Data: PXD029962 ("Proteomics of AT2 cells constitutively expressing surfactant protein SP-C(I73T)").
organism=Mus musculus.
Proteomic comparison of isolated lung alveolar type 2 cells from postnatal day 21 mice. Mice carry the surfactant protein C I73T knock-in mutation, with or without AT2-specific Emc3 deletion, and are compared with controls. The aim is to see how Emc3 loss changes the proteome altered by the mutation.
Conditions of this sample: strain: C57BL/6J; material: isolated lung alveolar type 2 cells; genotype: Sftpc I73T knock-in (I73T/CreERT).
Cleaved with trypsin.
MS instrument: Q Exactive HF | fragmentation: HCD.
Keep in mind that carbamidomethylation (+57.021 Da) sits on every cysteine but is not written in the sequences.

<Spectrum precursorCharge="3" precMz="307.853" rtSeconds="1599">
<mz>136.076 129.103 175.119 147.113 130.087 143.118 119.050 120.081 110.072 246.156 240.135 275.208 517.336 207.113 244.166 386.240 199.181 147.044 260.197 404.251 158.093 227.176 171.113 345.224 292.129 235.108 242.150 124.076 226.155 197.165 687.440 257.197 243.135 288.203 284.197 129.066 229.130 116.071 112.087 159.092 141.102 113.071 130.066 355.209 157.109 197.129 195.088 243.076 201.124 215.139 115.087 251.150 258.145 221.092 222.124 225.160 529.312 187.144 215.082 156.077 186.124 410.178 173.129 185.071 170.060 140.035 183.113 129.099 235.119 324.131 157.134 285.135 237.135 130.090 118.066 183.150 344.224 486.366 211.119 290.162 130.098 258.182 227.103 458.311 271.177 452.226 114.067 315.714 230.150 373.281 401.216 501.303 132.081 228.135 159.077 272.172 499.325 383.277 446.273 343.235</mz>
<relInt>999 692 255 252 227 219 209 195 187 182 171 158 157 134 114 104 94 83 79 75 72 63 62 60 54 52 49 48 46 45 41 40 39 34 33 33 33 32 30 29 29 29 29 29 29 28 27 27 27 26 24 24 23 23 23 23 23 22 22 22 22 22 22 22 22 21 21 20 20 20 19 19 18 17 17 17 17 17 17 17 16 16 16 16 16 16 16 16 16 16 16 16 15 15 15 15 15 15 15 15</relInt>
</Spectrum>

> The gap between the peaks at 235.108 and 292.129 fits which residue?
A residue mass of 57.021, that of glycine (G), matches the observed gap of 57.021.

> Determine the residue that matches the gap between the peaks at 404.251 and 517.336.
Here the gap is 113.085, a match for leucine or isoleucine (L/I) with its residue mass of 113.084.

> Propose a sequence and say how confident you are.
YAGLLEKK, 0.99

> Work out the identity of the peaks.
147.113 [y1] | 275.208 [y2] | 404.251 [y3] | 517.336 [y4] | 315.714 [y5^2] | 687.440 [y6] | 344.224 [y6^2] | 235.108 [b2] | 292.129 [b3] | 129.103 [y1-H2O] | 130.087 [y1-NH3] | 257.197 [y2-H2O] | 258.182 [y2-NH3] | 386.240 [y3-H2O] | 499.325 [y4-H2O] | 207.113 [a2] | 242.150 [AGL internal] | 284.197 [GLL internal] | 136.076 [imm. Y]

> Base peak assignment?
m/z 136.076 is identified as imm. Y, representing the immonium ion of tyrosine.

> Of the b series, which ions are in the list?
b2 and b3.

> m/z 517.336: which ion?
The peak at m/z 517.336 is assigned to y4, which represents the last 4 residues (LEKK), charge 1+.

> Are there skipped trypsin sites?
1 missed: after K7.